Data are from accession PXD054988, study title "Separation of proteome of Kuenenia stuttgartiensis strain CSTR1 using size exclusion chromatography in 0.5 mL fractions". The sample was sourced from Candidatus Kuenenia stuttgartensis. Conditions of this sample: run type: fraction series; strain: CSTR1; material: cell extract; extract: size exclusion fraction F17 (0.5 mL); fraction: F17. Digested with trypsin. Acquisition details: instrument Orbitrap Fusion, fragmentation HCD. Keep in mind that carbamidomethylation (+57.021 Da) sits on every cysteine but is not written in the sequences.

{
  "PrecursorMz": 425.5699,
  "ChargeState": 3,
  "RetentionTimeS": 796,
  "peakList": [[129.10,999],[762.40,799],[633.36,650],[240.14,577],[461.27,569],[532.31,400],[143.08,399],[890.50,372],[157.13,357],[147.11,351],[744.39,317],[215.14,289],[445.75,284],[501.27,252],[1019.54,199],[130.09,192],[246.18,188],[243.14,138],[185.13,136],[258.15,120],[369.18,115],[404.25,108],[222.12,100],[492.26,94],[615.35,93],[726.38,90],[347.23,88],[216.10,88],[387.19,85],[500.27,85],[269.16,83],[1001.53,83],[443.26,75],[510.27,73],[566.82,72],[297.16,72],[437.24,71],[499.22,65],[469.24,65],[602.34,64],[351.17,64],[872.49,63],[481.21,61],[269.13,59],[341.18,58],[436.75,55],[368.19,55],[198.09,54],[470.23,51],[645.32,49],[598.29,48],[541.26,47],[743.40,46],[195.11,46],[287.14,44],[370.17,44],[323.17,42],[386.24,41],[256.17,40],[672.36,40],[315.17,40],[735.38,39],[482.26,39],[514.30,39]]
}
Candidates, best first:
  AAIEKETAGGTVK 99%
Molecular formula: C54H95N15O20
Cleavages seen: 12 of 12
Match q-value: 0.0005
Protein: Putative beta-lactamase-inhibitor-like PepSY-like domain-containing protein (KsCSTR_11970, Q1PYA3)
Neutral mass: 1273.688 Da
Ion assignments:
* 129.10 = y1-H2O
* 130.09 = y1-NH3
* 143.08 = b2
* 147.11 = y1
* 157.13 = int AI-CO
* 185.13 = int AI
* 198.09 = int GGT-H2O
* 215.14 = int IE-CO
* 216.10 = int GGT
* 243.14 = int IE
* 246.18 = y2
* 256.17 = b3
* 258.15 = y6-NH3++
* 287.14 = int TAGG
* 315.17 = int GGTV
* 347.23 = y3
* 369.18 = int EKE-H2O
* 386.24 = y4-H2O
* 387.19 = int EKE
* 404.25 = y4
* 436.75 = y9-H2O++
* 437.24 = y9-NH3++
* 443.26 = y5-H2O
* 445.75 = y9++
* 461.27 = y5
* 500.27 = int IEKE
* 501.27 = y10-H2O++
* 510.27 = y10++
* 514.30 = y6-H2O
* 532.31 = y6
* 566.82 = y11++
* 602.34 = y12++
* 615.35 = y7-H2O
* 633.36 = y7
* 743.40 = b7
* 744.39 = y8-H2O
* 762.40 = y8
* 872.49 = y9-H2O
* 890.50 = y9
* 1001.53 = y10-H2O
* 1019.54 = y10